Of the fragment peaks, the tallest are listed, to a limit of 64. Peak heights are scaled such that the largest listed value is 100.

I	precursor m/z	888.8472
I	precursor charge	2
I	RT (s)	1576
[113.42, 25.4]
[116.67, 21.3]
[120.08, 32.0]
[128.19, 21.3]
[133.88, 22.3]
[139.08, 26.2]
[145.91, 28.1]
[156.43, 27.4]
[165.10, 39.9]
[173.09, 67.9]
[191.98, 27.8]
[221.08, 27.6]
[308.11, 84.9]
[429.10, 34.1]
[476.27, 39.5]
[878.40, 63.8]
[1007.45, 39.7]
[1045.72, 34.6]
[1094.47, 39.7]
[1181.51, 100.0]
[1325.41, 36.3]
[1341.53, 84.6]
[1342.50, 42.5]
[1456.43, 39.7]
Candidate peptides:
1. FC(cam)QC(cam)SSEC(cam)QNRFPG - very high
Modifications: carbamidomethylation on C2, carbamidomethylation on C4 and carbamidomethylation on C8
Molecular formula: C71H105N23O25S3
Calculated mass: 1775.6814 Da
Mass error: -0.9 ppm
Explained intensity: 55%
Protein: Histone-lysine N-methyltransferase EZH2 (EZH2, Q15910)
Observed mass: 1775.680 Da
Explained peaks: 1181.51 [y10] | 308.11 [b2] | 1341.53 [y11] | 173.09 [y2] | 878.40 [y7] | 1007.45 [y8] | 1094.47 [y9] | 476.27 [y4] | 120.08 [imm(F)]

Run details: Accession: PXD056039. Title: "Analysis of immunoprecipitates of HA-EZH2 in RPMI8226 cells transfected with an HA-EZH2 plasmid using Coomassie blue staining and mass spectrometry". Species of origin: Homo sapiens. Experimental condition: strain: RPMI8226; material: myeloma cell line immunoprecipitate; genotype: transfected with HA-EZH2 plasmid; treatment: anti-HA immunoprecipitation (bait HA-EZH2); extract: anti-HA immunoprecipitate, SDS-PAGE gel band, trypsin digest. The protease used was trypsin. Fragmentation: HCD; instrument: LTQ Orbitrap.